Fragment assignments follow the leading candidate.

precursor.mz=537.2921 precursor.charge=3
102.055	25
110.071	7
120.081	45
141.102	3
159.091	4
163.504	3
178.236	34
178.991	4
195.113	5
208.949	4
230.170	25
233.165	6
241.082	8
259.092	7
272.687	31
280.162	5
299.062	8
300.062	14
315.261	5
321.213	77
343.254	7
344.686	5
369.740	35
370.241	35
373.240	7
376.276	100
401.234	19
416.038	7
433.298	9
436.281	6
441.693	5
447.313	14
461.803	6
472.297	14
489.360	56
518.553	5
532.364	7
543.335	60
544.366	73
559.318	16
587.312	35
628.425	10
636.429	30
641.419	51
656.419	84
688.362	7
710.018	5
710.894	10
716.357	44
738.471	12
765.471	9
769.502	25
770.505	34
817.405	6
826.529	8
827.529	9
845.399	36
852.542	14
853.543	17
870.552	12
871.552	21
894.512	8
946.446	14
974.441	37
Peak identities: {"102.055": "E immonium", "120.081": "F immonium", "159.091": "W immonium", "230.170": "whole tag", "373.240": "a2", "376.276": "y1", "401.234": "b2", "489.360": "y2", "559.318": "a3", "587.312": "b3", "636.429": "y3", "688.362": "a4", "716.357": "b4", "765.471": "y4", "817.405": "a5", "845.399": "b5", "894.512": "y5", "946.446": "a6", "974.441": "b6"}
Peptide call: (tmt)-GNWEEEFIK(tmt) 0.99
Elemental formula: C69[13C]8H114N14[15N]2O21; Intensity explained: 39%; Backbone bonds with an ion: 7 of 8; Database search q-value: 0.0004; Source protein: Serpin domain-containing protein (SERPINB1, A0ABI7ZJH1); Taxon: Felis catus; Stretches of unproven order: G1-N2
Probable co-eluting peptide: (tmt)-LEAIITPPPAK(tmt), 3+, precursor 536.68. Ions: y2 447.313, b2 472.297, b3 543.335, y3 544.366, y4 641.419, b4 656.419, y5 738.471, b5 769.502, b6 870.552

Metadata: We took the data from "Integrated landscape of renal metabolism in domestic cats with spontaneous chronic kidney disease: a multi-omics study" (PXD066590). The sample under study is from Felis catus. Digestion enzyme: trypsin. MS instrument: Orbitrap Fusion Lumos.